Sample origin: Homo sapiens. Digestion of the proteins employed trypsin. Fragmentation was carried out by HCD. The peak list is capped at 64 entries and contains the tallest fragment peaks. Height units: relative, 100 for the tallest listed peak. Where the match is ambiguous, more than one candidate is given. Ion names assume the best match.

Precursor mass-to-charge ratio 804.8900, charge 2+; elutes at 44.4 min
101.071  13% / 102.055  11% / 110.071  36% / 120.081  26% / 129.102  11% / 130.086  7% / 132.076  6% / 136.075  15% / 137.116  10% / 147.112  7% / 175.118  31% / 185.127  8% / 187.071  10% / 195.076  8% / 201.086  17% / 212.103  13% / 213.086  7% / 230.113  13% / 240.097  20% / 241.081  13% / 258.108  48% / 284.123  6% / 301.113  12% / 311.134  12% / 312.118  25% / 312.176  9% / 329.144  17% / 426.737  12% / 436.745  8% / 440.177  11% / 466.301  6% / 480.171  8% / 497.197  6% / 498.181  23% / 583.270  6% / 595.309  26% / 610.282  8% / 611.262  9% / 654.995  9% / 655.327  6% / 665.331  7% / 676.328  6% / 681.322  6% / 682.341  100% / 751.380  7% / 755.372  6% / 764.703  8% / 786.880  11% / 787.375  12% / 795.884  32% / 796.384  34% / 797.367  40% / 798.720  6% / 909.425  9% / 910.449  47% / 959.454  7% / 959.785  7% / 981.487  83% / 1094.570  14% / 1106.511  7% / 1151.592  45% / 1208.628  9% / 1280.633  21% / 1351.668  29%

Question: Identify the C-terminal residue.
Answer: Arginine, symbol R.

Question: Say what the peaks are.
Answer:
101.07  a1
102.06  imm(E)
110.07  imm(H)
175.12  y1
185.13  internal-LA
187.07  internal-EG
201.09  internal-EA
230.11  a2
240.10  b2-H2O
241.08  b2-NH3
258.11  b2
311.13  b3-H2O
312.12  b3-NH3
312.18  y2
329.14  b3
440.18  b4-H2O
497.20  b5-H2O
498.18  b5-NH3
595.31  y4
610.28  b6-H2O
611.26  b6-NH3
681.32  b7-H2O
682.34  y5
795.88  precursor-H2O^2
796.38  precursor-H2O^2 iso1
797.37  y6
909.43  b9-H2O
910.45  y7
981.49  y8
1094.57  y9
1151.59  y10
1280.63  y11
1351.67  y12

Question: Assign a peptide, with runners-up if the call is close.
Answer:
  QEAEGLALDSPWHR (prob. 99%)

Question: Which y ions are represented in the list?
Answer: y1, y2, y4, y5, y6, y7, y8, y9, y10, y11 and y12.

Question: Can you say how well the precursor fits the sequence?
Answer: Against the calculated m/z of 804.8919, the error is -2.3 ppm.

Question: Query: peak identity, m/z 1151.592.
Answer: Ion y10 is the peak at m/z 1151.592: the last 10 residues (GLALDSPWHR), charge 1+.